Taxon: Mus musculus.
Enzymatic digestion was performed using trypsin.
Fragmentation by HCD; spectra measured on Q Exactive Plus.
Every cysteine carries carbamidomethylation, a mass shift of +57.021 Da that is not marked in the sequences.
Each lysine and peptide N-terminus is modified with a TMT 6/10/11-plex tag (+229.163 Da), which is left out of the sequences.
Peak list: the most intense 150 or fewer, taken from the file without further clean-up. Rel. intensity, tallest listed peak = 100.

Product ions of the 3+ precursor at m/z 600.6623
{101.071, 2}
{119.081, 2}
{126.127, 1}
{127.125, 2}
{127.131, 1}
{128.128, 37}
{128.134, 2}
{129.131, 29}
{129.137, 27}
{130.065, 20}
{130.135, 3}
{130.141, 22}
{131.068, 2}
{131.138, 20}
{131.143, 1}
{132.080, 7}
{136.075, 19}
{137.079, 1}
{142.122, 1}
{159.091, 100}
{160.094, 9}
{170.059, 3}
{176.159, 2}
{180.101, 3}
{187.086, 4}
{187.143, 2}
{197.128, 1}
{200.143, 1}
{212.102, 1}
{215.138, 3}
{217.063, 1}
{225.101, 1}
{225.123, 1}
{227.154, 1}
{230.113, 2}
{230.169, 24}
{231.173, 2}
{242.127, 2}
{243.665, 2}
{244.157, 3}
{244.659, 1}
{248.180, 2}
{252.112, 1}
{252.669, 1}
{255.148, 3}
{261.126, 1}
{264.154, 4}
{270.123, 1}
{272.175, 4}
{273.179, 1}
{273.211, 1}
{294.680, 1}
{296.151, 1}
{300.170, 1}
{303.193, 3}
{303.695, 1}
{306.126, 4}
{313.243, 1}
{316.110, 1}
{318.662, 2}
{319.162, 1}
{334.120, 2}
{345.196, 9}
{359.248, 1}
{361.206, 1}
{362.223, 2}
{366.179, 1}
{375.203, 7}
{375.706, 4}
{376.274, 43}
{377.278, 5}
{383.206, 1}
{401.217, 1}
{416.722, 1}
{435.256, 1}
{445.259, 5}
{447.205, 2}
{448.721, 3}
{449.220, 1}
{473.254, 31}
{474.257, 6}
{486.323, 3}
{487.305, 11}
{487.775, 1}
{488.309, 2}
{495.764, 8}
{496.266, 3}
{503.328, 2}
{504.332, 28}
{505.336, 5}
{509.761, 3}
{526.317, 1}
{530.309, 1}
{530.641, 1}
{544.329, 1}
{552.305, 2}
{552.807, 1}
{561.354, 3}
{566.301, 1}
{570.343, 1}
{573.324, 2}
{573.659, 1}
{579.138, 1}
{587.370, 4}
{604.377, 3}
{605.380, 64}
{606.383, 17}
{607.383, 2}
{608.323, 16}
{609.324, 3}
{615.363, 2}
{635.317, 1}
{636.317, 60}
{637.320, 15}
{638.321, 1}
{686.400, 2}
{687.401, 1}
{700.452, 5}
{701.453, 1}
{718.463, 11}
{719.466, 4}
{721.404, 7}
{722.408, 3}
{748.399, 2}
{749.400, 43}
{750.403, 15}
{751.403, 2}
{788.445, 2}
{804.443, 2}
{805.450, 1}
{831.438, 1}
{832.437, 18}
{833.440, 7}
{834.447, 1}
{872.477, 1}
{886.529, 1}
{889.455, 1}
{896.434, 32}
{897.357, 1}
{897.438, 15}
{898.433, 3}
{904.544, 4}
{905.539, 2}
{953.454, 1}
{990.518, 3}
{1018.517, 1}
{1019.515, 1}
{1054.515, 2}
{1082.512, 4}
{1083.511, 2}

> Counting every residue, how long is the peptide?
The peptide has 10 residues.

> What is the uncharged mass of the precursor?
(m/z − 1.00728) × 3 = 1798.965 Da.

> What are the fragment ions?
y(1) at 376.274, y(2) at 504.332, y(2)++ at 252.669, y(3) at 605.380, y(3)++ at 303.193, y(4) at 718.463, y(5) at 904.544, b(1) at 345.196, b(2) at 473.254, b(3) at 636.317, b(4) at 749.400, b(5) at 896.434, b(6) at 1082.512, y(1)-NH3 at 359.248, y(2)-H2O at 486.323, y(2)-NH3 at 487.305, y(2)-NH3++ at 244.157, y(3)-H2O at 587.370, y(3)-NH3++ at 294.680, y(4)-H2O at 700.452, y(5)-H2O at 886.529, b(5)-CH4SO at 832.437, b(6)-CH4SO at 1018.517, a(2) at 445.259, a(3) at 608.323, a(4) at 721.404, a(6) at 1054.515, int. LT-CO at 187.143, int. LT-H2O at 197.128, int. TQ-H2O at 212.102, int. LT at 215.138, int. TQ at 230.113, int. LM[+15.9949] at 261.126, int. WL-CO at 272.175, int. WL at 300.170, int. M[+15.9949]W-CO at 306.126, int. M[+15.9949]W at 334.120, int. WLT-H2O at 383.206, int. WLT at 401.217, int. LM[+15.9949]W at 447.205, Imm-Q at 101.071, Imm-Y at 136.075, Imm-W at 159.091, cleaved tag at 230.169, reporter at 126.127, reporter at 127.125, reporter at 127.131, reporter at 128.128, reporter at 128.134, reporter at 129.131, reporter at 129.137, reporter at 130.135, reporter at 130.141, reporter at 131.138, reporter at 131.143, Imm-Y iso1 at 137.079, Imm-W iso1 at 160.094, cleaved tag iso1 at 231.173, y(2)-NH3++ iso1 at 244.659, int. WL-CO iso1 at 273.179, y(3)++ iso1 at 303.695, y(1) iso1 at 377.278, b(2) iso1 at 474.257, y(2)-NH3 iso1 at 488.309, y(2) iso1 at 505.336, y(3) iso1 at 606.383, y(3) iso2 at 607.383, a(3) iso1 at 609.324, b(3) iso1 at 637.320, b(3) iso2 at 638.321, y(4)-H2O iso1 at 701.453, y(4) iso1 at 719.466, a(4) iso1 at 722.408, b(4) iso1 at 750.403, b(4) iso2 at 751.403, b(5)-CH4SO iso1 at 833.440, b(5)-CH4SO iso2 at 834.447, b(5) iso1 at 897.438, y(5) iso1 at 905.539, b(6)-CH4SO iso1 at 1019.515, b(6) iso1 at 1083.511

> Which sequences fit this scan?
DQYLM[+15.9949]WLTQK
Chance of being right: 99%

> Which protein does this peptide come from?
Phosphatidylinositol 3-kinase regulatory subunit alpha (Pik3r1, P26450), residues 578 to 587.

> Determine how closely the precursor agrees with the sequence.
The computed m/z is 600.6637; the error is therefore -2.4 ppm.

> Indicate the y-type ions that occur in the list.
y1, y2, y3, y4 and y5.